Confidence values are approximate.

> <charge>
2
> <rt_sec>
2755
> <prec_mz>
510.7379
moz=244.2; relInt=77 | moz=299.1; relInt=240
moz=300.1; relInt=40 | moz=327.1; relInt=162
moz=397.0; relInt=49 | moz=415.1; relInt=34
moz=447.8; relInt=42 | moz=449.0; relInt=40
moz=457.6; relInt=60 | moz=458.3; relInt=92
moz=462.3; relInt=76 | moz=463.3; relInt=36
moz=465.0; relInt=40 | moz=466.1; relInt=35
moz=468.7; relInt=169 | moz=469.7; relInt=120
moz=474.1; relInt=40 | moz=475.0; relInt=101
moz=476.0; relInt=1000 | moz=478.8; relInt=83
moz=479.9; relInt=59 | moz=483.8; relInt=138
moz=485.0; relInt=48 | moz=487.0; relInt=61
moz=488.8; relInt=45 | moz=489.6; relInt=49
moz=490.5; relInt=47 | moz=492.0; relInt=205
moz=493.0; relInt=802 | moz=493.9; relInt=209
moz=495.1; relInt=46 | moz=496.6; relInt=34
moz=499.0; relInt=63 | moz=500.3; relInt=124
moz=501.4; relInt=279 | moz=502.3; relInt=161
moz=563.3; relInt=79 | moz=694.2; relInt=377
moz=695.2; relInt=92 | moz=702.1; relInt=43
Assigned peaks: 299.1 = a2, 327.1 = b2, 462.3 = y4, 563.3 = y5, 694.2 = y6, 695.2 = y6 isotope
Top hit: YYMTVESK, strong
Molecular formula: C46H69N9O15S | Backbone bonds with an ion: 3 of 7 | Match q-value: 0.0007 | Source protein: Uncharacterized protein (PMACD_LOCUS5854, A0A821R999) | Location: 122-129 | Observed mass: 1019.461 Da

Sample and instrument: Source species: Pieris rapae rapae. The study characterizes the sperm proteome of the Cabbage White butterfly, comparing fertilizing eupyrene sperm with anucleate apyrene sperm. Sperm morphs were separated by panning from wild-caught adult males, pooled three males per biological replicate (six per morph), and analyzed label-free with technical replicates. Recorded for this sample: health: wild-caught adult male. Protein cleavage by trypsin. Tandem mass spectra were obtained on Orbitrap Fusion Lumos by means of CID fragmentation. Fragment masses are of low resolution, good to about 0.5 m/z.